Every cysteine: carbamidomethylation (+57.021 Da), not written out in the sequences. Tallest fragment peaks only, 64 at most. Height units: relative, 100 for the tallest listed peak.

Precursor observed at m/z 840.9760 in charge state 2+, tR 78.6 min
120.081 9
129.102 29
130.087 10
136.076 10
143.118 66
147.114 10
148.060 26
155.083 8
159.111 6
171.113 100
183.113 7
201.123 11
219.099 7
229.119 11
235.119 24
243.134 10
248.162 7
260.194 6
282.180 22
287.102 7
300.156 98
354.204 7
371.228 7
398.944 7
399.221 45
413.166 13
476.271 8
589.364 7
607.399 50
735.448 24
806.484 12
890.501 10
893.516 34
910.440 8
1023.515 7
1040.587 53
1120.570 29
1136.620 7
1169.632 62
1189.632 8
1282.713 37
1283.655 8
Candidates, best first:
1. GLEVIEFSAGAPHLLK, probable
Mods: none | Precursor error: +7.6 ppm | Share of listed intensity explained: 76% | Cleavages seen: 11 of 15 | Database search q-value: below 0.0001 | Measured neutral mass: 1679.937 Da | Residues whose order the peaks leave open: G1-L2, G10-A11, P12-L14
Identified fragments:
120.081 9 imm(F)
129.102 29 y1-H2O
130.087 10 y1-NH3
136.076 10 unknown
143.118 66 a2
147.114 10 y1
148.060 26 unknown
155.083 8 unknown
159.111 6 unknown
171.113 100 b2
183.113 7 unknown
201.123 11 internal EV-CO
219.099 7 unknown
229.119 11 internal EV
235.119 24 internal PH
243.134 10 internal LE
248.162 7 unknown
260.194 6 y2
282.180 22 unknown
287.102 7 unknown
300.156 98 b3
354.204 7 unknown
371.228 7 a4
398.944 7 unknown
399.221 45 b4
413.166 13 unknown
476.271 8 unknown
589.364 7 unknown
607.399 50 y5
735.448 24 y7
806.484 12 y8
890.501 10 unknown
893.516 34 y9
910.440 8 unknown
1023.515 7 unknown
1040.587 53 y10
1120.570 29 unknown
1136.620 7 unknown
1169.632 62 y11
1189.632 8 unknown
1282.713 37 y12
1283.655 8 unknown

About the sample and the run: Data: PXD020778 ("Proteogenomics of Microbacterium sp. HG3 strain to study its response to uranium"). Sample: Microbacterium sp. Conditions of this sample: strain: HG3. Digestion was done with trypsin. Instrument | Q Exactive HF.